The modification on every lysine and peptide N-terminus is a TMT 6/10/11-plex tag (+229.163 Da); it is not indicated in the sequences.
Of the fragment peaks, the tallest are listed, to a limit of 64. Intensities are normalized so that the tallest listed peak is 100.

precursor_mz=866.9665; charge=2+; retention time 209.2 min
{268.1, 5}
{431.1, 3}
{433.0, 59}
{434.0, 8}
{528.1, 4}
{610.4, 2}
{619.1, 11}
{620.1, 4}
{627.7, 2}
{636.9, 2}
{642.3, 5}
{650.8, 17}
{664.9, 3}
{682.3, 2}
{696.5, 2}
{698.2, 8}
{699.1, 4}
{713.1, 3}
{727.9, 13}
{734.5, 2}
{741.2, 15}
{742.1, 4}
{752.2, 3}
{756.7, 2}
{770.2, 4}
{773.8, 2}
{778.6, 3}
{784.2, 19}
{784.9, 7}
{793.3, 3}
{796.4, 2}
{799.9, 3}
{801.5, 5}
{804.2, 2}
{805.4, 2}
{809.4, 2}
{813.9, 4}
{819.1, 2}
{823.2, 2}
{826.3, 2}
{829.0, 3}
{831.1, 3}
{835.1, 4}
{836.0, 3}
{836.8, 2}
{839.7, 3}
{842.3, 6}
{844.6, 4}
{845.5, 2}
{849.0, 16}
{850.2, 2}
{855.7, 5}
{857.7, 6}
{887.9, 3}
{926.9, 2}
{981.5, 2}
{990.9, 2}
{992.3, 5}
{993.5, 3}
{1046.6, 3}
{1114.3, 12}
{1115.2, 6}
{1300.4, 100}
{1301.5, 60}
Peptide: AAGVNVEPFWPGLF, 0.70
Matched peaks: 433.0 [y4]; 434.0 [y4+i]; 528.1 [b4]; 619.1 [y5]; 620.1 [y5+i]; 642.3 [b5]; 741.2 [b6]; 742.1 [b6+i]; 842.3 [a7]; 992.3 [y8]; 1114.3 [b9]; 1115.2 [b9+i]; 1300.4 [b10]; 1301.5 [b10+i]

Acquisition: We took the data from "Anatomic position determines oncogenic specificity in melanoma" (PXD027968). The analysed material came from Homo sapiens. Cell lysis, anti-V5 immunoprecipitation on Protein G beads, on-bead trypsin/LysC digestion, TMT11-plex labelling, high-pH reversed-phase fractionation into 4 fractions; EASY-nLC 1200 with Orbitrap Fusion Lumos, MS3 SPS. Sample conditions: strain: WM3918; material: melanoma cells; genotype: CRKL overexpression; extract: anti-V5 immunoprecipitation; multiplexed groups: V5-tagged CRKL bait (6 replicates) and untagged CRKL control (5 replicates). Cleaved with trypsin. Instrument: Orbitrap Fusion Lumos, CID. Expect fragment mass errors of up to 0.5 m/z.